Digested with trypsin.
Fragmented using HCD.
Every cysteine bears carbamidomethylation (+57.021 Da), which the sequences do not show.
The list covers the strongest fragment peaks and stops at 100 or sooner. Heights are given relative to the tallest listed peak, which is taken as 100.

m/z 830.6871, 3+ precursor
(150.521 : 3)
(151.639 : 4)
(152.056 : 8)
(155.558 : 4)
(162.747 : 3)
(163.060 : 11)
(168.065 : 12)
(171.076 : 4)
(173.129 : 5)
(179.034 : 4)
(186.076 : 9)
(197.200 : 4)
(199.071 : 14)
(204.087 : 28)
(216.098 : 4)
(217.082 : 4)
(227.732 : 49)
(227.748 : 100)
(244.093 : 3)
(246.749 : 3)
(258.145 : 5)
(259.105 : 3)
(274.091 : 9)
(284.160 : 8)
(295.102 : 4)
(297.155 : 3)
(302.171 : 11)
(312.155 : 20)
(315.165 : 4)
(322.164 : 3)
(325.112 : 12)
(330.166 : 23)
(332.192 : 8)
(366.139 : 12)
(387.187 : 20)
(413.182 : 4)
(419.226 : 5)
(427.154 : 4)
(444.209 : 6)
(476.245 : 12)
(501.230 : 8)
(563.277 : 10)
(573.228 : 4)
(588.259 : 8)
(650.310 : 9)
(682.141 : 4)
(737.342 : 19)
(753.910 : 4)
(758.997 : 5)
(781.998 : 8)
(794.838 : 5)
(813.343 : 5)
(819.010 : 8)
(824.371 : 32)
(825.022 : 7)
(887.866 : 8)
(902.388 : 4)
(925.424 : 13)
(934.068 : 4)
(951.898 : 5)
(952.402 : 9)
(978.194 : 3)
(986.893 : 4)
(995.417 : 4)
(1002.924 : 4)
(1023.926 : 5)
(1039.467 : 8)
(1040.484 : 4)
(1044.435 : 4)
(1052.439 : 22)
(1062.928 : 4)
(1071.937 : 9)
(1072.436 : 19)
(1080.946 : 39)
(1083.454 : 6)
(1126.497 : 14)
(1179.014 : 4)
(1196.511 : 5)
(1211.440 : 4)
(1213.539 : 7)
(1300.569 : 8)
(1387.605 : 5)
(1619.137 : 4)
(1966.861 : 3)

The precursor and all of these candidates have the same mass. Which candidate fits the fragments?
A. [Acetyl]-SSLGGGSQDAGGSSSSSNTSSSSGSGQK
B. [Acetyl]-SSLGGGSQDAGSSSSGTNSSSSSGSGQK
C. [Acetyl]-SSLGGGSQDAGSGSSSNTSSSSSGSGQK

Candidate A. The counts of b and y ions that match are 27 for A, 22 for B and 25 for C.

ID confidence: 99%
Annotation: 332.192 is y3, 419.226 is y4, 476.245 is y5, 563.277 is y6, 650.310 is y7, 737.342 is y8, 824.371 is y9, 925.424 is y10, 1039.467 is y11, 1126.497 is y12, 1213.539 is y13, 1300.569 is y14, 1387.605 is y15, 794.838 is y18++, 887.866 is y20++, 951.898 is y21++, 995.417 is y22++, 1023.926 is y23++, 1052.439 is y24++, 1080.946 is y25++, 217.082 is b2, 330.166 is b3, 387.187 is b4, 444.209 is b5, 501.230 is b6, 588.259 is b7, 902.388 is b10, 258.145 is y2-NH3, 315.165 is y3-NH3, 1196.511 is y13-NH3, 986.893 is y22-NH3++, 1071.937 is y25-H2O++, 1072.436 is y25-NH3++, 199.071 is b2-H2O, 312.155 is b3-H2O, 813.343 is b9-H2O, 302.171 is a3, 216.098 is SQ internal, 244.093 is QD internal, 259.105 is GGGS internal, 952.402 is y21++ isotope